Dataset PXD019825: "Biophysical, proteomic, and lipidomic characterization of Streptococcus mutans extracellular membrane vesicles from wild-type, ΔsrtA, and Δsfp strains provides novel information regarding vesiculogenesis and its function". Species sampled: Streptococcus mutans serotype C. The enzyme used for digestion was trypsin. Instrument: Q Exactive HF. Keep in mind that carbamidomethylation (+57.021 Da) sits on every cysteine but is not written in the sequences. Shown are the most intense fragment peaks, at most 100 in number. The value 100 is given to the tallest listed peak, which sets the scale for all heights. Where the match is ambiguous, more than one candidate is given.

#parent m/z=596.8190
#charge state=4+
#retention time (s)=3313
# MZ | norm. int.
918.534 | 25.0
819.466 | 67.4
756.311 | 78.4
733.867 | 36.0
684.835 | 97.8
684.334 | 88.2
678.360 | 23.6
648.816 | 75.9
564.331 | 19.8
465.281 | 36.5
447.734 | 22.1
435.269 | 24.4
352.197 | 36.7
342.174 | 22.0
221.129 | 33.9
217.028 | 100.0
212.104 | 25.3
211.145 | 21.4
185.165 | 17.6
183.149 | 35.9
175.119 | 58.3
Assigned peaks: y1 at 175.12, int. IP-CO at 183.15, int. IP at 211.15, b3 at 352.20, y7^2 at 447.73, b4 at 465.28, y11^2 at 648.82, y19^3 at 678.36, y12^2 at 684.33, y12^2 13C at 684.84, y13^2 at 733.87, b8 at 819.47, b9 at 918.53
Candidate: LTHIPSGIVVASTVDRTQYGNR
Est. probability: 90%
Theoretical neutral mass: 2383.2608 Da; Explained intensity: 66%; Cleavages seen: 8 of 21; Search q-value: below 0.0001; From protein: Peptide chain release factor 2 (prfB, A0AAX1K595); Precursor neutral mass: 2383.247 Da; Order taken from the database: L1-H3, P5-I8, S12-D15, R16-N21